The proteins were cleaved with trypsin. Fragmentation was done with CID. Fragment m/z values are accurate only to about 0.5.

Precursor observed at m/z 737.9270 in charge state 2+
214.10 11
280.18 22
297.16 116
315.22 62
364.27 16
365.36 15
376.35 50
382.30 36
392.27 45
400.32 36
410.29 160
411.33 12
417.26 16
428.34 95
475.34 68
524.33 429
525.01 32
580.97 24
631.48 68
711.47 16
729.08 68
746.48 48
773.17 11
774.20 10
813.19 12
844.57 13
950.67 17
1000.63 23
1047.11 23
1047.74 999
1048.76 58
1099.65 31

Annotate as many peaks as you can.
y1 +K[TMT6plex] = 376.35 | y2 +V = 475.34 | y4 +GV = 631.48 | y5 +D = 746.48 | y8 +PGF = 1047.74 | y8(2+) = 524.33 | y9(2+) +I = 580.97 | b3 +VNT = 315.22 | b4 +I = 428.34 | b10 = 1000.63 | b11 +V = 1099.65 | b3-18 = 297.16 | b4-18 = 410.29 | b7-18 = 711.47 | a4 = 400.32 | precursor-18(2+) = 729.08 | y8 13C = 1048.76

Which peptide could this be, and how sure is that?
VNTIPGFDGVVK[TMT6plex]
Match probability: 0.99

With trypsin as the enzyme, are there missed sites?
Missed sites: 0.

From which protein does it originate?
Propionyl-CoA carboxylase alpha chain, mitochondrial (Pcca, Q91ZA3), residues 185 to 196.

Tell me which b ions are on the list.
b3, b4, b10 and b11.

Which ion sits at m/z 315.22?
The signal at m/z 315.22 is annotated b3: the first 3 residues (VNT), charge 1+.